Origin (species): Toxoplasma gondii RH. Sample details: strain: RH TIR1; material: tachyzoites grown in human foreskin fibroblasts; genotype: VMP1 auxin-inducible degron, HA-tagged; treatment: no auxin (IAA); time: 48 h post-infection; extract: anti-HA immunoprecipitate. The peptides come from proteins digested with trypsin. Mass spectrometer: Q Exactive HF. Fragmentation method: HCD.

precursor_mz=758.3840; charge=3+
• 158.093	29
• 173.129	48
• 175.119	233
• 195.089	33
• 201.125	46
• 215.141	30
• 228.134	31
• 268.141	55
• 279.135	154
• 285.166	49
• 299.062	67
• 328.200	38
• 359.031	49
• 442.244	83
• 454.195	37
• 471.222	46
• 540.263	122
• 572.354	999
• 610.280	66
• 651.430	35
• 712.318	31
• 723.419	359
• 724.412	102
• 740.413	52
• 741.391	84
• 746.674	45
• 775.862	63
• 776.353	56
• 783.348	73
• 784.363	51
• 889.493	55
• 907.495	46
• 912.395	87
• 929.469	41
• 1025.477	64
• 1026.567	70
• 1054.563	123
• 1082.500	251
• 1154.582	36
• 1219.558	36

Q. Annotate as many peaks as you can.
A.
m/z 175.119: y1 +R
m/z 540.263: y4 +SFM
m/z 712.318: y6 +GD
m/z 783.348: y7 +A
m/z 912.395: y8 +E
m/z 1025.477: y9 +L
m/z 1082.500: y10 +G
m/z 1219.558: y11 +H
m/z 610.280: y11++
m/z 775.862: y14++ +PSF
m/z 285.166: b2 +QR
m/z 723.419: b6
m/z 907.495: b8 +PS
m/z 1054.563: b9 +F
m/z 158.093: y1-NH3
m/z 268.141: b2-NH3
m/z 889.493: b8-H2O
m/z 195.089: int HG

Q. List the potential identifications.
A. QRPLLDPSFHGLEAGDSFMR [90%]

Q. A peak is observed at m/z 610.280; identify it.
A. The identity of the m/z 610.280 peak is y11++: the last 11 residues (HGLEAGDSFMR), charge 2+.

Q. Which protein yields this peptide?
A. Polymorphic pseudokinase ROP5 (ROP5, F2YGR7), residues 163 to 182; the same sequence is also encoded elsewhere (other genes: 5).